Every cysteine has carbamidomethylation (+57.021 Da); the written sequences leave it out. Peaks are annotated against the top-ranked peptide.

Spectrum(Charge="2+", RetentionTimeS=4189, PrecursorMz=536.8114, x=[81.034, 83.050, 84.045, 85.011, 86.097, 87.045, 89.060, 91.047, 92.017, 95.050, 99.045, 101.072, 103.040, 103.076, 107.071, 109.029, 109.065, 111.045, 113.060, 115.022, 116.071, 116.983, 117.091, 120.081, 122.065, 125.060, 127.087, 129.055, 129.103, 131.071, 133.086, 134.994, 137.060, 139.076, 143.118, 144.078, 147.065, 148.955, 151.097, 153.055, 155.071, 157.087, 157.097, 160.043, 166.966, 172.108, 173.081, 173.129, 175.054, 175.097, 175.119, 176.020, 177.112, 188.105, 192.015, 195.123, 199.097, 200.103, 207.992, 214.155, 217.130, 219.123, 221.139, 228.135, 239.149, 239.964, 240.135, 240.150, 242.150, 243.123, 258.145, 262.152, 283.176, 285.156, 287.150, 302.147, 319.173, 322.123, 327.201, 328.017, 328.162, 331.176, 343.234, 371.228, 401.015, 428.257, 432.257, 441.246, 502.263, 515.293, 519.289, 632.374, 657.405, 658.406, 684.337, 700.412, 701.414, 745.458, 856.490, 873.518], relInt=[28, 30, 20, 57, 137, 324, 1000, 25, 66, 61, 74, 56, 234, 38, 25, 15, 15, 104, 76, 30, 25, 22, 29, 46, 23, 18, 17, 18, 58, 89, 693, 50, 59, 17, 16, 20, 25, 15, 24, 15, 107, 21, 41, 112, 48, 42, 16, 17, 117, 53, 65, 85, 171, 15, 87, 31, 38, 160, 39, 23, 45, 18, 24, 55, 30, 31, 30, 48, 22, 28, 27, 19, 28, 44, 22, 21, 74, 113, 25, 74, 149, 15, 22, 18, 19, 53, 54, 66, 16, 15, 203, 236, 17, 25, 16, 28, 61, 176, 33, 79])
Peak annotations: 175.119 [y1], 262.152 [y2], 319.173 [y3], 432.257 [y4], 519.289 [y5], 632.374 [y6], 745.458 [y7], 873.518 [y8], 200.103 [b2], 328.162 [b3], 441.246 [b4], 302.147 [y3-NH3], 502.263 [y5-NH3], 856.490 [y8-NH3], 428.257 [y8-H2O(2+)], 172.108 [a2], 240.135 [SIG-H2O internal], 258.145 [SIG internal], 371.228 [LSIG internal], 84.045 [imm. Q-NH3], 86.097 [imm. L/I], 101.072 [imm. Q]
Best match: (+43.01)-GVQLLSIGSR
Estimated probability: 0.90
Modifications: carbamylation on the N-terminus | Chemical formula: C45H81N15O15 | Theoretical neutral mass: 1071.6037 Da | Precursor mass error: +4.3 ppm | Matched intensity: 25% | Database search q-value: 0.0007 | Protein's organism: Candidatus Nitrospira | Measured neutral mass: 1071.608 Da

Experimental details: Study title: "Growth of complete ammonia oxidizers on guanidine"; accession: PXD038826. The sample was obtained from Candidatus Nitrospira inopinata. Cleaved with trypsin. Spectra were acquired by HCD fragmentation; the instrument was Q Exactive HF.